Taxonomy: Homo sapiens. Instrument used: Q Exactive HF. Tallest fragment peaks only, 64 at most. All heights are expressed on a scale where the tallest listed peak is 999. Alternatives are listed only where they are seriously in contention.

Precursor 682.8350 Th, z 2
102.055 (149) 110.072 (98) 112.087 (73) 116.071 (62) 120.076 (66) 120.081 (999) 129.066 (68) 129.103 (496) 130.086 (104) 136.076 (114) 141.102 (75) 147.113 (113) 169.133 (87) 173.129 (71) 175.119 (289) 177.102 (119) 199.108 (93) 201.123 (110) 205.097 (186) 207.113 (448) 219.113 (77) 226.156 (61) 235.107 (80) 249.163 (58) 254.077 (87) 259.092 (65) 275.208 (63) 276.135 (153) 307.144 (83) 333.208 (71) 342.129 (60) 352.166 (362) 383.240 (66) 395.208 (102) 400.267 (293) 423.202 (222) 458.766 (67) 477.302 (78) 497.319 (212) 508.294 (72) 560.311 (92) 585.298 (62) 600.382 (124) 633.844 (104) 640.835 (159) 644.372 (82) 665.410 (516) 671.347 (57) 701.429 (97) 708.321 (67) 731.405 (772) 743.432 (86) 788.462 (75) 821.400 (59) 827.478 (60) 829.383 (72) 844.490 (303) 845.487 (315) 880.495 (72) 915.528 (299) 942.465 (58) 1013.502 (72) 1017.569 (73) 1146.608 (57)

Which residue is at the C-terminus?
Residue: lysine (K).

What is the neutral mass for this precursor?
Multiplying (m/z − 1.00728) by 2 gives a neutral mass of 1363.655 Da.

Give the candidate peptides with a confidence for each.
FGFAIGS(ph)QTTKK (prob. 0.85) or FGFAIGSQTT(ph)KK (prob. 0.05) or FGFAIGSQT(ph)TKK (prob. 0.05)
The peaks do not settle the modification site.

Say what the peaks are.
imm(F): 120.081
y1-H2O: 129.103
y1-NH3: 130.086
y1: 147.113
a2: 177.102
b2: 205.097
internal FA: 219.113
y2: 275.208
internal GFA: 276.135
b3: 352.166
a4: 395.208
b4: 423.202
y4: 477.302
y11-H3PO4++: 560.311
parent-H3PO4++: 633.844
y7-H3PO4: 731.405
y7: 829.383
y8-H3PO4: 844.490
y8-H3PO4 M+1: 845.487
y9-H3PO4: 915.528
y8: 942.465
y9: 1013.502

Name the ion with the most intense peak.
m/z 120.081: imm(F), the immonium ion of phenylalanine.